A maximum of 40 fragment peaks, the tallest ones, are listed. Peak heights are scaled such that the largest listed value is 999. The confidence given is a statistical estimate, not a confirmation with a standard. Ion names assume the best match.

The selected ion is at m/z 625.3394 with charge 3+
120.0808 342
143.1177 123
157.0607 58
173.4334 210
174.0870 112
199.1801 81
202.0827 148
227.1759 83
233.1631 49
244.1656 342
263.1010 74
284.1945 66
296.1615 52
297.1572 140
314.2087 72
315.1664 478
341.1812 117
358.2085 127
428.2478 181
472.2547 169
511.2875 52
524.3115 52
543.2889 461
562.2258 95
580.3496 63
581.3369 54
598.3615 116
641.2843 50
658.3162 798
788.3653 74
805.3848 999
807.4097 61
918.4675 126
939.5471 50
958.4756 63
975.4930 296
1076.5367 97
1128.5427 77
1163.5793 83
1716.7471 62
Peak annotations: 244.1656 y2 +PK; 358.2085 y3 +N; 472.2547 y4 +N; 543.2889 y5 +A; 658.3162 y6 +D; 805.3848 y7 +F; 918.4675 y8 +L; 975.4930 y9 +G; 1076.5367 y10 +T; 1163.5793 y11 +S; 202.0827 b2 +NS; 315.1664 b3 +L; 428.2478 b4 +L; 598.3615 b6 +IG; 341.1812 y3-NH3; 641.2843 y6-NH3; 788.3653 y7-NH3; 297.1572 b3-H2O; 524.3115 b5-NH3; 580.3496 b6-H2O; 174.0870 a2; 199.1801 internal LL-CO; 227.1759 internal LL; 263.1010 internal FD; 284.1945 internal LIG; 314.2087 internal SLL; 120.0808 imm F
Sequence: NSLLIGLSTGLFDANNPK
Est. probability: 99%
Molecular formula: C83H136N22O27 | Precursor mass error: +1.0 ppm | Bonds covered: 14 of 17 | Species: Mus musculus | Neutral mass: 1872.996 Da

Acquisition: The specimen is from Mus musculus. Recorded for this sample: material: testis lysate; treatment: SLX/SLXL1 antibody immunoprecipitation. Protein cleavage by trypsin. The data were collected using HCD fragmentation.